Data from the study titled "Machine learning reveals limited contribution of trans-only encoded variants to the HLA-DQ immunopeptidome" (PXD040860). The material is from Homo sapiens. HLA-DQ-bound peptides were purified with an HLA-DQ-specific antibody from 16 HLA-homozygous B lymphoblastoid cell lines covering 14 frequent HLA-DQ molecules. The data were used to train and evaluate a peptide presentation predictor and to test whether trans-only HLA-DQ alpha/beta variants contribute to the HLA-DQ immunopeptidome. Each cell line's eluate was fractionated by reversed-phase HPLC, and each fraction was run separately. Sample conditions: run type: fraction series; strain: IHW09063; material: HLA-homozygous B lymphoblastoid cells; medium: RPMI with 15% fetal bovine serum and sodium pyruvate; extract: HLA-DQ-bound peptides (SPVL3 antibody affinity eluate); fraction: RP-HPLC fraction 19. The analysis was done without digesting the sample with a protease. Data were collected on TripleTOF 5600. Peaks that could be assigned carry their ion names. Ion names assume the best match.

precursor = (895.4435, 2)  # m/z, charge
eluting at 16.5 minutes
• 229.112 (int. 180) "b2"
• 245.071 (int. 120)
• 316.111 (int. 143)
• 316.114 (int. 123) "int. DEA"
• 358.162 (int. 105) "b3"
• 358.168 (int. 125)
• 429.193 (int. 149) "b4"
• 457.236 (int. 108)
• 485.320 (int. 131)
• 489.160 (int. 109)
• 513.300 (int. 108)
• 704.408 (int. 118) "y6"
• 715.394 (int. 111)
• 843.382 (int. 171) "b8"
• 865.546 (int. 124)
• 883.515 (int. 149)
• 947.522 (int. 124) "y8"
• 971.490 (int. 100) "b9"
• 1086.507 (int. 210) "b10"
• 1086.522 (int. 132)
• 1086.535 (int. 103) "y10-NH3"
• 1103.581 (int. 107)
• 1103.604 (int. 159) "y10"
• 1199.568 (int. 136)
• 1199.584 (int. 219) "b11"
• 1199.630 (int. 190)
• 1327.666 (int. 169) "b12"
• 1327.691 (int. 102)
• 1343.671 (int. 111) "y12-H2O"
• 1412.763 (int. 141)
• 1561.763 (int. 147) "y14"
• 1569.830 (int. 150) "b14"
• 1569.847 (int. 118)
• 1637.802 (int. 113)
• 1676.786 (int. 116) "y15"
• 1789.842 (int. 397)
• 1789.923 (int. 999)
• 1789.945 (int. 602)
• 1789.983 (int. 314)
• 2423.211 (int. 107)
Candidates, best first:
1) IDEAEEGVKDLKIESD - 0.99
Monoisotopic mass: 1788.8629 Da
Precursor mass error: +5.3 ppm
Matched intensity: 34%
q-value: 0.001
Precursor neutral mass: 1788.872 Da